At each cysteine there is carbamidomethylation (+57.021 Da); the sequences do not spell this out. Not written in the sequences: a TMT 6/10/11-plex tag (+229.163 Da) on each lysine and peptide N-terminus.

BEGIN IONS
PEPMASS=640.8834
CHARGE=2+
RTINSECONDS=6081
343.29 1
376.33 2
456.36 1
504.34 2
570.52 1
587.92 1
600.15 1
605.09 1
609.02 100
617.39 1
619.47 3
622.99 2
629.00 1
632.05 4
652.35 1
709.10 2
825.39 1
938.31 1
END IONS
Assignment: LLYGM[+15.9949]ALVR (fairly high, 90%)
PTMs: oxidation on M5
Molecular formula: C56[13C]4H102N13[15N]O14S
Precursor error: -0.2 ppm
Intensity explained: 5%
Backbone bonds with an ion: 1 of 8
From protein: Ribosomal biogenesis protein LAS1L (LAS1L, Q9Y4W2)
Location: 113-121
Protein's organism: Homo sapiens
Observed mass: 1279.752 Da
Ions assigned: 619.47 b3, 632.05 prec-H2O²⁺

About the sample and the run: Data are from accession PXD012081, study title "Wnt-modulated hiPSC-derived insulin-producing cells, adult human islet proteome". The sample originates from Homo sapiens. Recorded for this sample: run type: fraction series; material: hiPSC-derived pancreatic endocrine cells and adult pancreatic islets (mixed in TMT pool); extract: basic pH reversed-phase peptide fraction. Digestion of the proteins employed trypsin. MS instrument: Orbitrap Fusion | fragmentation: CID. The fragment scans are low resolution (about ±0.5 m/z).